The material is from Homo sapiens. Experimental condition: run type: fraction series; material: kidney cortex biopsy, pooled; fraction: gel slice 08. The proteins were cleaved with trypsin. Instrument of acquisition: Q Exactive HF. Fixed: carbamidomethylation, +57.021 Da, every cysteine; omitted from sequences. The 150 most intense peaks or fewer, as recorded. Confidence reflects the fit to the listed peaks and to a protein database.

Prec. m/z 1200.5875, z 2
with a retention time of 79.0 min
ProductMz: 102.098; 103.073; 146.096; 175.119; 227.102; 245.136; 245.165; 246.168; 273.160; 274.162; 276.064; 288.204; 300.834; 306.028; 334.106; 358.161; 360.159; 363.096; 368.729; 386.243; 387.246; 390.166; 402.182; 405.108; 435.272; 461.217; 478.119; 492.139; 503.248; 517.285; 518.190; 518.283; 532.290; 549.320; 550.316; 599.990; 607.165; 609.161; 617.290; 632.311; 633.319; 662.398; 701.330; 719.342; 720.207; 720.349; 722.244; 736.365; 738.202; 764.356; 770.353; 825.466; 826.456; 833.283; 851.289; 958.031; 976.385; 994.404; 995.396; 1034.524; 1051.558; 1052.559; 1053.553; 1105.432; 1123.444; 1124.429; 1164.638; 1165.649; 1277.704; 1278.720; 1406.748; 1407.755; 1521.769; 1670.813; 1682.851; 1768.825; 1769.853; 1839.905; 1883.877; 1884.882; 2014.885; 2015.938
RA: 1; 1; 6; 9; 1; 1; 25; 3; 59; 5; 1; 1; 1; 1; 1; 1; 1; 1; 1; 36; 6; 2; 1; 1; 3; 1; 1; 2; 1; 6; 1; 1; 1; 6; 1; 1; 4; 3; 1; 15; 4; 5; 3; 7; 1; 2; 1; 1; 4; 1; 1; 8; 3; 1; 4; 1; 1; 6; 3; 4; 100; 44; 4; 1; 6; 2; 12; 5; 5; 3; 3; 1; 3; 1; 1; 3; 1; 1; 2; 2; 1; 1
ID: [+26.0157]-VFIMDSCDELIPEYLNFIR
Probability correct: 90%
Lower-ranked matches: none
Calculated mass: 2399.1541 Da; Intensity explained: 86%; Source protein: Heat shock protein HSP 90-beta (HSP90AB1, P08238); Position in protein: 360-378; Protein's organism: Homo sapiens; Order taken from the database: V1-F2, C7-D8, P12-E13
Annotated peaks:
175.119 y1
227.102 PE internal
245.165 a2
246.168 a2 isotope
273.160 b2
274.162 b2 isotope
276.064 CD internal
288.204 y2
334.106 MDS internal
358.161 DEL internal
360.159 IMD internal
363.096 DSC internal
386.243 b3
387.246 b3 isotope
390.166 PEY internal
405.108 CDE internal
435.272 y3
492.139 SCDE internal
503.248 IPEY internal
517.285 b4
518.190 CDEL internal
532.290 y4-NH3
549.320 y4
617.290 PEYLN internal
632.311 b5
633.319 b5 isotope
662.398 y5
701.330 b6-H2O
719.342 b6
720.349 b6 isotope
764.356 PEYLNF internal
825.466 y6
976.385 b8-H2O
994.404 b8
1034.524 y8-NH3
1051.558 y8
1052.559 y8 isotope
1053.553 y8 2nd isotope
1105.432 b9-H2O
1123.444 b9
1164.638 y9
1165.649 y9 isotope
1406.748 y11
1407.755 y11 isotope
1883.877 y15
1884.882 y15 isotope